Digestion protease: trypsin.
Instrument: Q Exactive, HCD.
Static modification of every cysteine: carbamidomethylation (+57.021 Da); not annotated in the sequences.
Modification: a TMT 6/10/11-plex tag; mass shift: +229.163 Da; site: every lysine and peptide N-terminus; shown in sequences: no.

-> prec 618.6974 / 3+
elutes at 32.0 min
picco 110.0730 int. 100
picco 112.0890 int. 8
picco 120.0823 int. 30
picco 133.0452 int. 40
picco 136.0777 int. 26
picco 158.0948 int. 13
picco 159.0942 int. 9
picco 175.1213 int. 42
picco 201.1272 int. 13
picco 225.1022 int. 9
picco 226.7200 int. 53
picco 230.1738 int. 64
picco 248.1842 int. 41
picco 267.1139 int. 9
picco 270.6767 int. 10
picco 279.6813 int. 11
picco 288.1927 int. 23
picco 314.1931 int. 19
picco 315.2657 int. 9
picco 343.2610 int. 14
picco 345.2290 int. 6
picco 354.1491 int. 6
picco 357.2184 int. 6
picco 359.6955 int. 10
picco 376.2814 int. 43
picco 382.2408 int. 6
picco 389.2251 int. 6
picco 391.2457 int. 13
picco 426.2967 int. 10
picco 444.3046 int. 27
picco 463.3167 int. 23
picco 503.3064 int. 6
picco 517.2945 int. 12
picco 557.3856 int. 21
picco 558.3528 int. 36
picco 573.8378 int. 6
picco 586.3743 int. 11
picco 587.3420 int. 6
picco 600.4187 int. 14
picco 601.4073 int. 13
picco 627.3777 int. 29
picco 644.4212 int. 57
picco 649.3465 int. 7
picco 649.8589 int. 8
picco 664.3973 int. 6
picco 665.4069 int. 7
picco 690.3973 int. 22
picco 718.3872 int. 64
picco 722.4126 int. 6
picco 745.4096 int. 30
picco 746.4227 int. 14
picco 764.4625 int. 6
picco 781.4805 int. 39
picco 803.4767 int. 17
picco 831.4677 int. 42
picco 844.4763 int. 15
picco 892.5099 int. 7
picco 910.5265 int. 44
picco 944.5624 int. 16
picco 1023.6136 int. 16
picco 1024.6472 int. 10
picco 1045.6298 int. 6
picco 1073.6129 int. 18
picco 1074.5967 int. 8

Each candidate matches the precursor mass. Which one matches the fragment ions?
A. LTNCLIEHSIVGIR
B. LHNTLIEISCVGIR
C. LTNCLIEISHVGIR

Candidate A: LTNCLIEHSIVGIR. Matched fragment ions of the b and y series: 16 for A, 5 for B and 14 for C.

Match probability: 0.99
Fragment ions: {"110.07": "imm. H", "112.09": "imm. R-17", "133.05": "imm. C(cam)", "158.09": "y1-17", "175.12": "y1", "201.13": "int(SI)", "225.10": "int(HS)", "230.17": "intact tag", "267.11": "int(EH)", "314.19": "y6-17(2+)", "315.27": "a1", "343.26": "b1", "345.23": "y3", "354.15": "int(EHS)", "357.22": "int(SIVG)", "382.24": "y7-18(2+)", "391.25": "y7(2+)", "426.30": "b2-18", "444.30": "b2", "503.31": "y9-18(2+)", "557.39": "y5", "558.35": "b3", "644.42": "y6", "649.35": "b9(2+)", "649.86": "b9(2+) iso1", "690.40": "a4", "718.39": "b4", "746.42": "b11-18(2+)", "764.46": "y7-17", "781.48": "y7", "803.48": "a5", "831.47": "b5", "892.51": "y8-18", "910.53": "y8", "944.56": "b6", "1023.61": "y9", "1073.61": "b7"}